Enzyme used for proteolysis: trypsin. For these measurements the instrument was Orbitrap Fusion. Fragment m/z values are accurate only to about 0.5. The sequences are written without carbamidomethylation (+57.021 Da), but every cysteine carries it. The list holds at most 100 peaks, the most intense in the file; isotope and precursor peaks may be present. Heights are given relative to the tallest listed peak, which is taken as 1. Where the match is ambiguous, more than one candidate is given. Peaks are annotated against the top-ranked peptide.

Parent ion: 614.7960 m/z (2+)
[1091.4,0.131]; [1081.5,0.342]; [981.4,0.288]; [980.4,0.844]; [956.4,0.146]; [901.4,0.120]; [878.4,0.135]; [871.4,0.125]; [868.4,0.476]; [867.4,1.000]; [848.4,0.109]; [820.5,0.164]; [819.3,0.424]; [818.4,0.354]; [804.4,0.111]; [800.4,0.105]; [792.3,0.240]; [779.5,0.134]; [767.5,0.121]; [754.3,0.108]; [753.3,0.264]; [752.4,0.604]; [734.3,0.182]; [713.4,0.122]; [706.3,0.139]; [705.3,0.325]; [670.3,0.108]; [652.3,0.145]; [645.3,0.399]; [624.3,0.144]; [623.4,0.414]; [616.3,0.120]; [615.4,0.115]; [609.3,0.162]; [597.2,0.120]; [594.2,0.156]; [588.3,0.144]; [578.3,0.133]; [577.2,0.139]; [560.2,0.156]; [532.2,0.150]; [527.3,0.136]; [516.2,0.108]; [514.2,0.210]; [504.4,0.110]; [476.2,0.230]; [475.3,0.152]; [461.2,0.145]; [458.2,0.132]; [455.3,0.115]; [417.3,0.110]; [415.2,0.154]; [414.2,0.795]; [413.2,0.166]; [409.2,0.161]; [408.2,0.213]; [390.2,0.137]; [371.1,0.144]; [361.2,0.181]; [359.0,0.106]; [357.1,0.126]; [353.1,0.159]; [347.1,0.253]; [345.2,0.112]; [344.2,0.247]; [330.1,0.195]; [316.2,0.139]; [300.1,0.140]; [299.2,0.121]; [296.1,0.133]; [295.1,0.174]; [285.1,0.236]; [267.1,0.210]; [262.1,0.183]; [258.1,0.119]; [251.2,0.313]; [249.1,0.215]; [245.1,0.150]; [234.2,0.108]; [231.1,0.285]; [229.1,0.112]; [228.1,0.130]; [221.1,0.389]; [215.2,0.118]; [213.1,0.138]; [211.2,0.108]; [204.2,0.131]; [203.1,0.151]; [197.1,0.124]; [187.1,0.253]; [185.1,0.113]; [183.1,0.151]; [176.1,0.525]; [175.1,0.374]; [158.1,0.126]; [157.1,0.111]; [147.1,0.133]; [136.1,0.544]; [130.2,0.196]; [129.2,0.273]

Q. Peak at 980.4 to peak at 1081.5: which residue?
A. A gap of 101.1 fits threonine (T), residue mass 101.0.

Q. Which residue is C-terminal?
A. Residue: arginine (R).

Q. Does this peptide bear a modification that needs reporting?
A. No, nothing to report.

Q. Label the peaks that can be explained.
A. 175.1 = y1 +R; 347.1 = y3 +TA; 476.2 = y4 +E; 623.4 = y5 +F; 752.4 = y6 +E; 867.4 = y7 +D; 980.4 = y8 +L; 1081.5 = y9 +T; 249.1 = b2 +FT; 157.1 = y1-H2O; 158.1 = y1-NH3; 228.1 = y2-H2O; 458.2 = y4-H2O; 734.3 = y6-H2O; 231.1 = b2-H2O; 344.2 = b3-H2O; 221.1 = a2; 624.3 = y5 iso1; 868.4 = y7 iso1; 981.4 = y8 iso1

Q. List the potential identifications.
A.
  FTLDEFETAR (99%)